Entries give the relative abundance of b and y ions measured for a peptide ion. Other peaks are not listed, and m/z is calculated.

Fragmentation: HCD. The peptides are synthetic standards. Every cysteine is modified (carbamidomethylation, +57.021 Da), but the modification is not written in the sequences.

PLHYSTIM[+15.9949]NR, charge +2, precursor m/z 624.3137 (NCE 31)
175.119 5 y1
211.144 5 b2
289.162 2 y2
348.203 28 b3
511.266 5 b4
519.245 100 y8++
549.281 6 y4
575.787 13 y9++
650.329 7 y5
737.361 50 y6
900.424 59 y7
959.466 2 b8
1037.483 11 y8

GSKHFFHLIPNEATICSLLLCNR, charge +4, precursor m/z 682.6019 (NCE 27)
175.119 15 y1
281.642 10 y4++
338.184 17 y5++
449.193 67 y3
518.257 14 y8++
527.272 18 b14+++
534.293 37 b9++
562.277 100 y4
574.799 10 y9++
582.819 13 b10++
675.352 90 y17+++
675.361 90 y5
704.352 23 b6
704.362 23 b12++
725.363 13 y12++
739.881 39 b13++
782.385 31 y13++
788.445 22 y6
790.404 62 b14++
846.946 26 b15++
875.477 52 y7
926.962 14 b16++
970.478 27 b17++
1027.020 23 b18++
1035.507 40 y8
1067.578 18 b9

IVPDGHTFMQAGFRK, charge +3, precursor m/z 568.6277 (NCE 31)
147.113 26 y1
213.160 24 b2
254.156 1 y4++
492.758 2 y8++
507.304 8 y4
543.282 2 y9++
578.341 16 y5
611.811 4 y10++
640.322 24 y11++
697.835 15 y12++
706.399 8 y6
746.362 100 y13++
779.385 4 b14++
795.896 7 y14++
837.440 7 y7
984.508 8 y8
1085.556 9 y9

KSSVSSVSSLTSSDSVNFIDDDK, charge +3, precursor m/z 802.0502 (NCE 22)
147.113 19 y1
377.167 19 y3
492.194 73 y4
532.285 61 b11++
605.278 64 y5
671.294 32 y12++
676.831 27 b14++
720.347 39 b15++
752.346 73 y6
826.902 28 b17++
849.431 31 b9
866.389 100 y7
900.437 47 b18++
914.926 18 y17++
962.515 34 b10
965.457 35 y8
1014.492 22 b20++
1052.490 42 y9
1063.563 51 b11
1072.005 21 b21++
1150.595 19 b12
1167.516 33 y10
1254.548 24 y11
1341.580 34 y12

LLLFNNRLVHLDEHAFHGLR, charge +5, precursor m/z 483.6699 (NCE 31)
175.119 7 y1
227.175 28 b2
241.645 14 y4++
315.180 3 y5++
345.224 24 y3
350.698 7 y6++
419.228 15 y7++
444.558 14 y11+++
482.283 30 y4
483.749 21 y8++
541.262 15 y9++
597.804 31 y10++
605.324 9 y15+++
629.352 26 y5
643.338 39 y16+++
666.334 19 y11++
692.361 100 y17+++
700.389 24 y6
730.056 18 y18+++
837.448 10 y7
966.490 4 y8
1081.517 5 y9

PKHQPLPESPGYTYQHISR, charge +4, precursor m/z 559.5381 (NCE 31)
175.119 14 y1
226.155 9 b2
246.140 3 b4++
256.651 3 y4++
262.151 13 y2
294.666 13 b5++
351.208 88 b6++
363.214 4 b3
375.235 17 y3
399.735 5 b7++
402.212 4 y6++
407.872 24 y10+++
436.883 11 y11+++
452.735 7 y7++
464.256 11 b8++
491.272 17 b4
507.772 12 b9++
512.248 28 y13+++
512.294 16 y4
534.267 14 y8++
549.942 5 y14+++
562.778 21 y9++
584.809 3 b11++
588.325 7 b5
611.304 100 y10++
640.353 16 y5
654.820 93 y11++
666.341 6 b12++
701.409 17 b6
713.364 6 y18+++
716.865 7 b13++
719.341 11 y12++
767.868 63 y13++
803.416 15 y6
862.426 3 b15++
904.464 20 y7
1014.537 5 b9
1067.527 5 y8
1124.548 8 y9
1221.601 19 y10
1308.633 6 y11

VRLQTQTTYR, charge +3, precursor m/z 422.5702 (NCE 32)
175.119 30 y1
185.134 1 b3++
220.119 2 y3++
249.163 6 b4++
256.177 30 b2
270.642 1 y4++
299.687 8 b5++
338.182 32 y2
369.261 19 b3
385.196 1 y6++
414.240 1 b7++
439.230 51 y3
497.319 59 b4
540.278 100 y4
583.817 3 y9++
598.367 19 b5
668.336 15 y5
726.426 9 b6
769.384 7 y6

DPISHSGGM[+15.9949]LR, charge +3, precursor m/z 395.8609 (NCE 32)
175.119 25 y1
213.087 22 b2
218.123 16 y3++
288.203 18 y2
318.660 7 y6++
387.190 68 y7++
430.706 59 y8++
435.238 8 y3
487.248 22 y9++
535.774 4 y10++
549.281 59 y5
636.313 100 y6
773.372 10 y7
860.404 7 y8

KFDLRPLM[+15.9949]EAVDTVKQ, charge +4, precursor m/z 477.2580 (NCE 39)
147.076 65 y1
238.147 3 y4++
275.171 100 y2
276.171 20 b2
330.695 5 b5++
339.857 4 b8+++
374.240 26 y3
379.221 6 b6++
391.198 20 b3
435.763 69 b7++
475.287 22 y4
509.281 75 b8++
573.802 95 b9++
587.319 4 b15+++
590.314 50 y5
609.321 31 b10++
660.383 12 b5
689.383 14 y6
870.520 6 b7
889.461 9 y15++
889.463 9 y8
1017.555 2 b8

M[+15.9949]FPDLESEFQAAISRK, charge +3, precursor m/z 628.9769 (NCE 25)
147.113 1 y1
295.111 10 b2
323.206 1 y6++
387.235 1 y7++
390.246 1 y3
460.769 1 y8++
503.330 1 y4
568.807 1 y10++
574.367 1 y5
633.328 2 y11++
645.404 2 y6
689.870 4 y12++
747.383 3 y13++
773.463 1 y7
795.910 100 y14++
869.444 4 y15++
920.531 1 y8
965.392 1 b8
1136.606 1 y10

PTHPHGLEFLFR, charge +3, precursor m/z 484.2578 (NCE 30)
175.119 32 y1
199.108 29 b2
285.643 31 b5++
314.154 59 b6++
322.187 31 y2
336.167 23 b3
370.696 26 b7++
435.217 42 b8++
435.271 33 y3
508.751 11 b9++
509.777 58 y8++
558.303 84 y9++
565.293 8 b10++
570.278 28 b5
582.340 82 y4
626.833 18 y10++
627.300 28 b6
677.357 63 y11++
711.382 78 y5
740.384 10 b7
824.466 27 y6
869.426 15 b8
881.488 100 y7
1018.547 37 y8
1115.600 64 y9

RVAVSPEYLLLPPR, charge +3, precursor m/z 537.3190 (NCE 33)
175.119 60 y1
185.116 10 y3++
272.172 10 y2
369.224 100 y3
426.282 12 b4
451.740 11 b8++
482.309 96 y4
508.282 6 b9++
513.314 27 b5
595.393 81 y5
708.477 25 y6
739.410 100 b7
871.540 14 y7
902.473 68 b8
1015.557 38 b9
1128.641 14 b10

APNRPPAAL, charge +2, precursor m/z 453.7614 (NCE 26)
132.102 21 y1
169.097 7 b2
203.139 19 y2
268.651 5 b5++
283.140 1 b3
317.177 11 b6++
352.696 32 b7++
371.229 2 y4
388.214 32 b8++
418.243 100 y8++
439.241 13 b4
468.282 16 y5
536.294 4 b5
624.383 6 y6
633.347 5 b6
704.384 38 b7
738.426 36 y7
775.421 32 b8
835.478 9 y8